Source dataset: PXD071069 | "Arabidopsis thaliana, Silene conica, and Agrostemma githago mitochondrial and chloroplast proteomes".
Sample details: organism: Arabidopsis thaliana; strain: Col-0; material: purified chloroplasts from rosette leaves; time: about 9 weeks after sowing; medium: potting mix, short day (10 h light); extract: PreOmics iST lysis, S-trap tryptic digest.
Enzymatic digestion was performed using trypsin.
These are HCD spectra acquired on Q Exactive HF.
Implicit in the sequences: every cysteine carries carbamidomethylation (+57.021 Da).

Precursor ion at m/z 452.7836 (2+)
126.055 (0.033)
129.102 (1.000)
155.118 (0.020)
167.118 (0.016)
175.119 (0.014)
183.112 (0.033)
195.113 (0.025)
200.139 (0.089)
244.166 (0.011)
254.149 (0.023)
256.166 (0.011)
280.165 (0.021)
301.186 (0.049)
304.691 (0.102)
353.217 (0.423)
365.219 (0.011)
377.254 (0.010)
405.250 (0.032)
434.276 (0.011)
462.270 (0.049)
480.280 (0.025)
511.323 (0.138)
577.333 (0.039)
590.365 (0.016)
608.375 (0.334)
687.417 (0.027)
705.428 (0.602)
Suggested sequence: AKPPPIGPK - 0.99
Elemental formula: C43H73N11O10
Theoretical neutral mass: 903.5542 Da
Explained intensity: 93%
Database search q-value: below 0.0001
Measured neutral mass: 903.553 Da
Fragment annotation: y1-H2O 129.102, int PP-CO 167.118, b2-NH3 183.112, int PP 195.113, b2 200.139, y2 244.166, y5 2+ 256.166, b3-NH3 280.165, y3 301.186, y6 2+ 304.691, y7 2+ 353.217, int PPIG 365.219, int PPPI 405.250, int PPPIG 462.270, y5 511.323, y6 608.375, y7 705.428